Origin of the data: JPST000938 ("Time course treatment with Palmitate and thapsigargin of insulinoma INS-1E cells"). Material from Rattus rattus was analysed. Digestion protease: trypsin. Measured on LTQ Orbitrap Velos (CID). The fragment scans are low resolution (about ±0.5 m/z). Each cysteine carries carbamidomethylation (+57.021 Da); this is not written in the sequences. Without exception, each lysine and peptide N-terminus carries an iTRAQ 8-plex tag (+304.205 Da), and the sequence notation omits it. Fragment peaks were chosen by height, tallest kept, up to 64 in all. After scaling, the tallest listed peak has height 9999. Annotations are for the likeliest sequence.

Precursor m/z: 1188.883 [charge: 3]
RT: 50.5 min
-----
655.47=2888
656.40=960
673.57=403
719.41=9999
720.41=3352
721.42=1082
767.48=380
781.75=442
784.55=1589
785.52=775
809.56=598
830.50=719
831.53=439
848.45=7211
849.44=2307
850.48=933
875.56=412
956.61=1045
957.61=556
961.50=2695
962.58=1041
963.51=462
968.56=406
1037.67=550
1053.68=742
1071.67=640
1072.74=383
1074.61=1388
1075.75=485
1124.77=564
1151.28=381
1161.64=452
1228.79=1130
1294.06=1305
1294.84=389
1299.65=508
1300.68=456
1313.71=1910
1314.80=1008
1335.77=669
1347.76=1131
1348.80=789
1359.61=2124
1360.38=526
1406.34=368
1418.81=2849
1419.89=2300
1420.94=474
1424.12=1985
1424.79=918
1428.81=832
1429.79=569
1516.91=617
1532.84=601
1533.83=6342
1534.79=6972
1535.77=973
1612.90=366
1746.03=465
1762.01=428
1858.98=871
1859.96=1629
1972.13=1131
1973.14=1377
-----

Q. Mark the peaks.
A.
m/z 719.41: y(6)
m/z 848.45: y(7) +E
m/z 961.50: y(8) +L
m/z 1074.61: y(9) +L
m/z 1161.64: y(10) +S
m/z 1335.77: y(12) +SS
m/z 809.56: b(4)
m/z 956.61: b(5) +F
m/z 1071.67: b(6) +D
m/z 1347.76: b(8) +EM(+15.99)
m/z 1418.81: b(9) +A
m/z 1533.83: b(10) +D
m/z 1858.98: b(13) +PDL
m/z 1972.13: b(14) +L
m/z 1359.61: b(21) 2+
m/z 1424.12: b(22) 2+ +E
m/z 830.50: y(7)-H2O
m/z 1053.68: b(6)-H2O
m/z 1612.90: b(11)-H2O
m/z 720.41: y(6) isotope
m/z 831.53: y(7)-H2O isotope
m/z 849.44: y(7) isotope
m/z 957.61: b(5) isotope
m/z 962.58: y(8) isotope
m/z 1072.74: b(6) isotope
m/z 1075.75: y(9) isotope
m/z 1348.80: b(8) isotope
m/z 1419.89: b(9) isotope
m/z 1534.79: b(10) isotope
m/z 1973.14: b(14) isotope

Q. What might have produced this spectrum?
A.
1. TQQFFDEM(+15.99)ADPDLLEESSSLLEPNEM(+15.99)GR	high